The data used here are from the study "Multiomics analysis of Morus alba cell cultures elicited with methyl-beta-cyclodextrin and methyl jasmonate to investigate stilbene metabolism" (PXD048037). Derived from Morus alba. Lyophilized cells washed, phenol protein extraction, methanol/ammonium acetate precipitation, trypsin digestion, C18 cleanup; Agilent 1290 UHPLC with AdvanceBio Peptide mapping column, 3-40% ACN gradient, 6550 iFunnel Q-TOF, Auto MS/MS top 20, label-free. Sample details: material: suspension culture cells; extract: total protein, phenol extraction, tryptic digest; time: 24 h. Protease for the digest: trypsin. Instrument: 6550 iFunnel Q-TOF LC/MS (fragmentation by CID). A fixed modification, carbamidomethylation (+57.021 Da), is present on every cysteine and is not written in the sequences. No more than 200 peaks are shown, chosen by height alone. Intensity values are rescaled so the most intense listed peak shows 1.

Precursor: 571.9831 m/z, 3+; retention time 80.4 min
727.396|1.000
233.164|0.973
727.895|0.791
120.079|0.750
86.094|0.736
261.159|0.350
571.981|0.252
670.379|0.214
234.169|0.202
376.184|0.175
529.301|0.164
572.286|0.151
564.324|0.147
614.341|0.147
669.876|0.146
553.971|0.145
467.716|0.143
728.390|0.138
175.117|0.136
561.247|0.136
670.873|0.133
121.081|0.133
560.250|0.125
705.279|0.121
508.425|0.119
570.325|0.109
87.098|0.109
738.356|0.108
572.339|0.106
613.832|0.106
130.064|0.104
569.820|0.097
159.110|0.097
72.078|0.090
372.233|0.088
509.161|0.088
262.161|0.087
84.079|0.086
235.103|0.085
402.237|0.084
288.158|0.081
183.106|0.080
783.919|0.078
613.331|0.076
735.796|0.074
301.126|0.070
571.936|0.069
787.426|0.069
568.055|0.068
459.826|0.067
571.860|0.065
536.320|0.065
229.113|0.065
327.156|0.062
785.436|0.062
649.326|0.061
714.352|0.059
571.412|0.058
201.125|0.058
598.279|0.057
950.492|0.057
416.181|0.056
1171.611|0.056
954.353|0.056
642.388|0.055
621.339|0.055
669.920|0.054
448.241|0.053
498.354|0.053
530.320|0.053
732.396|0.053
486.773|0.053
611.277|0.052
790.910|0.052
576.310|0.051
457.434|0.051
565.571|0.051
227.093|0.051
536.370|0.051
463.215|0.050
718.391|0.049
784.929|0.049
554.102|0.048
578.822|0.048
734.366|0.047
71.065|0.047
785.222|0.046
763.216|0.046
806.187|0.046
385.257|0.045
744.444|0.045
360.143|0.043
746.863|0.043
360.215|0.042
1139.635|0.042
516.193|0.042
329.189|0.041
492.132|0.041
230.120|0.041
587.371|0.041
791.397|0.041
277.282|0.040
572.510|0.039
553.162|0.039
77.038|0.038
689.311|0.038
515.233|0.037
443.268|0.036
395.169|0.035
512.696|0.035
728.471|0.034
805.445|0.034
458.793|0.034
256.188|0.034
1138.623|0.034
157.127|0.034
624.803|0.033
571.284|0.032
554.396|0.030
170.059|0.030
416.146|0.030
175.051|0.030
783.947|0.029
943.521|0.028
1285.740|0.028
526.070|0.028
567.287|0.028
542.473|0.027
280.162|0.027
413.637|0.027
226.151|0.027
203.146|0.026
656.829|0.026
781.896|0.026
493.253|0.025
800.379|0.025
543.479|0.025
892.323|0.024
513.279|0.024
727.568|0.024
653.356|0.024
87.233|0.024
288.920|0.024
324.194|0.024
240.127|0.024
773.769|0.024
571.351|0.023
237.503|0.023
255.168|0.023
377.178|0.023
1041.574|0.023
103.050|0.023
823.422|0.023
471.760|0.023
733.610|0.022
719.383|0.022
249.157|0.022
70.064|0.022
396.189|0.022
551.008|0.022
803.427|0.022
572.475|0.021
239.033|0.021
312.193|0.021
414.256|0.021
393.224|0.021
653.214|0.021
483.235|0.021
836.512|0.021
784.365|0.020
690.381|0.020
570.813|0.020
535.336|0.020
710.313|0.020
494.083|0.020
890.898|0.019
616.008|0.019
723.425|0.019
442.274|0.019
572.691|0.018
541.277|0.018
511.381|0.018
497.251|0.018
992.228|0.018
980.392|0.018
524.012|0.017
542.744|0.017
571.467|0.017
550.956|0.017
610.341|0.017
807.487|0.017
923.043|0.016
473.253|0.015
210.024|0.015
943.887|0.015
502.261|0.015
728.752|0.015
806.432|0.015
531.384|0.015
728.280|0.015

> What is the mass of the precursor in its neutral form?
By the relation M = (m/z − 1.00728) × 3, M is 1712.927 Da.

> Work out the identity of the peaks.
y1	175.117
y3	385.257
y4	442.274
y5	529.301
y6	642.388
y7	805.445
y8++	471.760
y9	1041.574
y10	1138.623
y10++	569.820
y11++	613.331
y12++	669.876
y13++	727.396
y14++	783.919
b2	261.159
b3	376.184
b5	576.310
y7-H2O	787.426
y13-H2O++	718.391
a2	233.164
precursor+++	571.981
internal-HY	301.126
internal-PVHY	497.251
internal-VHYL	513.279
immonium P	70.064
immonium V	72.078
immonium L/I	86.094
immonium F	120.079
immonium L/I isotope	87.098
immonium F isotope	121.081
a2 isotope	234.169
b2 isotope	262.161
y10++ isotope	570.325
y11++ isotope	613.832
y12++ isotope	670.379
y13++ isotope	727.895
y13++ 2nd isotope	728.390
y10 isotope	1139.635

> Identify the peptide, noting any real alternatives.
FLDLSPVHYLSGPIR
Chance of being right: 99%

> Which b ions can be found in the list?
b2, b3 and b5.

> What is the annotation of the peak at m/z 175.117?
Ion: y1. m/z: 175.117. Corresponds to the last residue (R), charge 1+.